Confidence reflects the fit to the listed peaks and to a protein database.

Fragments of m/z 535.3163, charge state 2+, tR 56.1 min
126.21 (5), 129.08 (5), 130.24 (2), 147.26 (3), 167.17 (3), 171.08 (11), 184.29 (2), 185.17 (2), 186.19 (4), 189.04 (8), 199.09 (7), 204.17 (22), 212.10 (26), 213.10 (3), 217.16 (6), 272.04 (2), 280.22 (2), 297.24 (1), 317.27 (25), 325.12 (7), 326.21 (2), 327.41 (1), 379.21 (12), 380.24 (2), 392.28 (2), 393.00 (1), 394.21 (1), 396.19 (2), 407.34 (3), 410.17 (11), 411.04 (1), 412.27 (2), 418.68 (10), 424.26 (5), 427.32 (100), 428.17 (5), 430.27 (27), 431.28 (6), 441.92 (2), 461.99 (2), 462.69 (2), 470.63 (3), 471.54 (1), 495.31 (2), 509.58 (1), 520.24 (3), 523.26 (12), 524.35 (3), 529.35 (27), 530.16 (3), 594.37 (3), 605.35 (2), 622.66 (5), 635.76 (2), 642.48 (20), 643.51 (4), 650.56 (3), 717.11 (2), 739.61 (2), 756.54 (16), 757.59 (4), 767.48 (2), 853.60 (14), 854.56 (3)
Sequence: ESPNLVILGK (firm)
Calculated monoisotopic mass: 1068.6179 Da
Error: +0.1 ppm
Cleavages seen: 8 of 9
Precursor neutral mass: 1068.618 Da
Stretches of unproven order: E1-S2
Assignments:
mz,ion
129.08,y1-H2O
147.26,y1
186.19,y2-H2O
189.04,a2
199.09,b2-H2O
204.17,y2
217.16,b2
317.27,y3
379.21,y7++
410.17,b4-H2O
411.04,b4-H2O isotope
412.27,y4-H2O
427.32,y8++
428.17,b4
430.27,y4
431.28,y4 isotope
523.26,b5-H2O
529.35,y5
530.16,y5 isotope
642.48,y6
643.51,y6 isotope
756.54,y7
757.59,y7 isotope
853.60,y8
854.56,y8 isotope

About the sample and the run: Species sampled: Methylorubrum extorquens PA1. Conditions of this sample: strain: PA1; material: bacterial cells. Cleaved with trypsin. Spectra from Orbitrap Fusion, fragmentation method HCD. Fragment masses are of low resolution, good to about 0.5 m/z.